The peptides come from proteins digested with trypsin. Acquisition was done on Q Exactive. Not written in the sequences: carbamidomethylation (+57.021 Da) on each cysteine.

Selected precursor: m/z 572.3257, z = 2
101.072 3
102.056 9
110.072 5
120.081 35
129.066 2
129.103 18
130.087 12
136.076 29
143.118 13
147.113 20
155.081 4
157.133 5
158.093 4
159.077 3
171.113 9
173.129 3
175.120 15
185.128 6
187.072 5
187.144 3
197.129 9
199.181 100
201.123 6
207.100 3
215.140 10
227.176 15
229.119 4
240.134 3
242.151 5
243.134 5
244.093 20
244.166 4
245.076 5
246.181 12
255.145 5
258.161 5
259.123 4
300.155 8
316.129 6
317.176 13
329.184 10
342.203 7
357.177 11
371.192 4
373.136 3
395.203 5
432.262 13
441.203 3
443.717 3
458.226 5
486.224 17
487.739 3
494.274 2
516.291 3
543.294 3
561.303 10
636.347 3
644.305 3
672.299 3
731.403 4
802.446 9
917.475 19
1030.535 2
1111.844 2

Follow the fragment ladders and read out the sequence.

Precursor: m/z 572.3257; charge: 2+; neutral mass: 1142.637 Da.

y series from the C-terminal end, starting value H2O + H+ (19.018):
y1 147.113: +128.095 = K
y2 246.181: +99.068 = V
y3 432.262: +186.081 = W
y4 561.303: +129.041 = E
y6 731.403: +170.100 = possibly A + V, or G + L/I
y7 802.446: +71.043 = A
y8 917.475: +115.029 = D
Difference between MH+ and the last y ion: 226.17 = perhaps L/I + L/I

b ions: N-terminus first, starting mass one proton (1.007):
b2 227.176: +226.169 = perhaps L/I + L/I
b3 342.203: +115.027 = D

What the steps support is {226.169}DA{170.100}EWVK; they leave the rest open.

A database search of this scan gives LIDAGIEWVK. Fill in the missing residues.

Gap 226.169 -> LI (226.168)
Gap 170.100 -> GI (170.106)
Whole peptide: calculated 1142.634 Da, measured 1142.637.

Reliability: secure, 99%
Assigned peaks: a2 (199.181) | internal DAG (244.093) | y1 (147.113) | y8 (917.475) | y1-H2O (129.103) | b2 (227.176) | y3 (432.262) | y1-NH3 (130.087) | y2 (246.181) | internal IDAG (357.177) | y5-NH3 2+ (329.184) | y4 (561.303) | E immonium (102.056) | y7 (802.446) | internal IDA (300.155) | b3 (342.203) | internal AGI (242.151) | internal AGIE (371.192) | y6 (731.403) | y4-H2O (543.294)